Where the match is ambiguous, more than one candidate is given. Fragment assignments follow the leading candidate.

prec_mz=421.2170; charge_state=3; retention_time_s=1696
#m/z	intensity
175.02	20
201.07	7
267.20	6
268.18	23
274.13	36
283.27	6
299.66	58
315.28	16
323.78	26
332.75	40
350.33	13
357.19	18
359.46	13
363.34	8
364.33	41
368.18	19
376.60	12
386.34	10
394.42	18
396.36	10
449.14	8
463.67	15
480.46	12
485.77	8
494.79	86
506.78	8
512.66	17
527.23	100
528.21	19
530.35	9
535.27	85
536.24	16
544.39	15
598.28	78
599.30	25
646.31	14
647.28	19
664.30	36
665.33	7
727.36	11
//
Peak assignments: y1 at 175.02, y2 at 274.13, y4 at 535.27, y4²⁺ at 268.18, y5 at 664.30, y5²⁺ at 332.75, y6²⁺ at 368.18, b4 at 527.23, b5 at 598.28, b5²⁺ at 299.66, b6 at 727.36, b6²⁺ at 364.33, b8²⁺ at 494.79, b9²⁺ at 544.39, y5-NH3 at 647.28, y5-H2O²⁺ at 323.78, b8-H2O²⁺ at 485.77, b4 13C at 528.21, y4 13C at 536.24, b5 13C at 599.30, y5 13C at 665.33
First choice: HLYLAENM[Oxidation]VR [99%]
Mods: oxidation on M8
Molecular formula: C55H88N16O16S
Monoisotopic mass: 1260.6285 Da
Explained intensity: 78%

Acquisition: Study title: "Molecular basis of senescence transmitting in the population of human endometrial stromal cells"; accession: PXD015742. Material from Homo sapiens was analysed. The sample: strain: endometrial stromal cells from menstrual blood; material: conditioned medium (secretome); treatment: sublethal H2O2 oxidative stress (senescent); time: 7 days after oxidative stress; medium: serum-free DMEM/F12, 16 h conditioning. The digestion used trypsin. Note that the instrument was LTQ Orbitrap Velos. Expect fragment mass errors of up to 0.5 m/z.